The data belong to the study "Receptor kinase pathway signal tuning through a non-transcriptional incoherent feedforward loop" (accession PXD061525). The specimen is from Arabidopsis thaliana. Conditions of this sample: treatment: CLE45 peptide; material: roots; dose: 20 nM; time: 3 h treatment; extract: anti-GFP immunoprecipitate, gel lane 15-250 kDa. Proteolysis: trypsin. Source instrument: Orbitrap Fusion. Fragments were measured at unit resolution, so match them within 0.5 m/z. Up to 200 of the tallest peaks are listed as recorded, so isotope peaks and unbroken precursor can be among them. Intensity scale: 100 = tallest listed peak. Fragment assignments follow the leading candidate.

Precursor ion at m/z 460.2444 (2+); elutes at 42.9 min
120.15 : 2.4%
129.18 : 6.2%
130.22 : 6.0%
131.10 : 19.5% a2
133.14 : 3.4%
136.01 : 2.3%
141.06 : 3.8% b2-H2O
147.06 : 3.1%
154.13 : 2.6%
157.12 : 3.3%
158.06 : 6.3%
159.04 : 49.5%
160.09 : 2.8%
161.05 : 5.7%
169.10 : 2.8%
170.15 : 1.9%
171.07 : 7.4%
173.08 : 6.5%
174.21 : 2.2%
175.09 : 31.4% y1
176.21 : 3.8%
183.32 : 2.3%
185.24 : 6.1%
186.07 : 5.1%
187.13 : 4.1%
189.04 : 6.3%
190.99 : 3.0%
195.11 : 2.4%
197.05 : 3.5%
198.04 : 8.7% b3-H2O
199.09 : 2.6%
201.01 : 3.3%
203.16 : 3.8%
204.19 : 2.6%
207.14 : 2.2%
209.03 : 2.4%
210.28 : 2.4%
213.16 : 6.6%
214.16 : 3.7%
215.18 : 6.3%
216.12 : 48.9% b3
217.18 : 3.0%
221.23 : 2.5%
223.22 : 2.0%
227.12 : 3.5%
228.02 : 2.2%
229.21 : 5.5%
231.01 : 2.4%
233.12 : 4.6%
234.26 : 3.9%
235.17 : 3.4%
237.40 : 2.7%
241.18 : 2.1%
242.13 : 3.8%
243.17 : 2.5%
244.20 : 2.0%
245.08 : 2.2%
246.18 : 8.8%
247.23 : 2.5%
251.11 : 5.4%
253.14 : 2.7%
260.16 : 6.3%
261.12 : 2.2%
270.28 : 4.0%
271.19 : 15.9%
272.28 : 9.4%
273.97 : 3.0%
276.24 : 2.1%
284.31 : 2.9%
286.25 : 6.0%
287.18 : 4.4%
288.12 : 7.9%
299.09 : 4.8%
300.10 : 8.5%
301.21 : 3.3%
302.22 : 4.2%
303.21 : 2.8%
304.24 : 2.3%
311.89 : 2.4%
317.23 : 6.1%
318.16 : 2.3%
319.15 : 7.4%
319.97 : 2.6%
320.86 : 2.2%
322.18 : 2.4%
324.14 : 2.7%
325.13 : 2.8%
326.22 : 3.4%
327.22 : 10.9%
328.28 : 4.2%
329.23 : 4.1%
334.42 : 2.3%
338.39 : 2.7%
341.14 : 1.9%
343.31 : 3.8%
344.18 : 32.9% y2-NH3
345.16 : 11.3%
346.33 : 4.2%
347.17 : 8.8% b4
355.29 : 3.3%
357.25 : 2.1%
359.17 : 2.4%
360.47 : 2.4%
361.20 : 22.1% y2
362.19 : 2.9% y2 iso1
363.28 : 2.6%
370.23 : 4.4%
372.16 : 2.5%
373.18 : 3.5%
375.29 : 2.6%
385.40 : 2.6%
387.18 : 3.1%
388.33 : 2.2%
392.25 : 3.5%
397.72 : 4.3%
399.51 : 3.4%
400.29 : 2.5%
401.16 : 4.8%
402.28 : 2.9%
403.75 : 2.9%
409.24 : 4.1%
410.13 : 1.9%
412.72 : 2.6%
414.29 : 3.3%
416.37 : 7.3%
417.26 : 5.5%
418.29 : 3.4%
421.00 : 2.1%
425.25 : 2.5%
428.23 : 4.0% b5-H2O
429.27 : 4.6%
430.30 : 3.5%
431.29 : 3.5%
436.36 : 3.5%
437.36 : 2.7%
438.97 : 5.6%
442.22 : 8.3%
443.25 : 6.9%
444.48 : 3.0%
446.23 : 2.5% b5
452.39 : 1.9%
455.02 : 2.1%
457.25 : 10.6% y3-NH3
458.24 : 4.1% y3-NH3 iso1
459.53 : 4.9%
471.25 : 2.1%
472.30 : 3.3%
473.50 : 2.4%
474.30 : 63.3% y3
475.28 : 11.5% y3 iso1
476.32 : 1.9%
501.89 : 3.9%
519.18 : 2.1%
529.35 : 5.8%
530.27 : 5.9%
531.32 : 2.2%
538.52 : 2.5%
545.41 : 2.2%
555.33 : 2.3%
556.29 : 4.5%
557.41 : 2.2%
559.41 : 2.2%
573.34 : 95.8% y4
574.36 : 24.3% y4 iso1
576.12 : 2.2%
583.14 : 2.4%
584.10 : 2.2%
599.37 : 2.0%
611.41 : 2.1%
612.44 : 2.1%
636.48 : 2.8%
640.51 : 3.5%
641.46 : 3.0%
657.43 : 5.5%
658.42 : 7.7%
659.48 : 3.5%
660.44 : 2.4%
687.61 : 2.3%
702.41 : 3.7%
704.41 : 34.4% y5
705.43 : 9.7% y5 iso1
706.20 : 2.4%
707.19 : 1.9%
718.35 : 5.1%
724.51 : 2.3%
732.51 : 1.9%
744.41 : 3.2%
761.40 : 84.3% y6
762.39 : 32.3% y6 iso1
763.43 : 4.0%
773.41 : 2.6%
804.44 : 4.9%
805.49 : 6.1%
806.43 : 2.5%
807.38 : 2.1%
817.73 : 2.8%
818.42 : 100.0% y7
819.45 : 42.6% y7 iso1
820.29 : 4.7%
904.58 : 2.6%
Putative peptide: TGGMVIWR
Confidence: 99%
Mass error: -0.3 ppm
Share of listed intensity explained: 50%
Bond coverage: 7 of 7
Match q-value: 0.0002
Observed mass: 918.474 Da
Residues the ladder does not order: none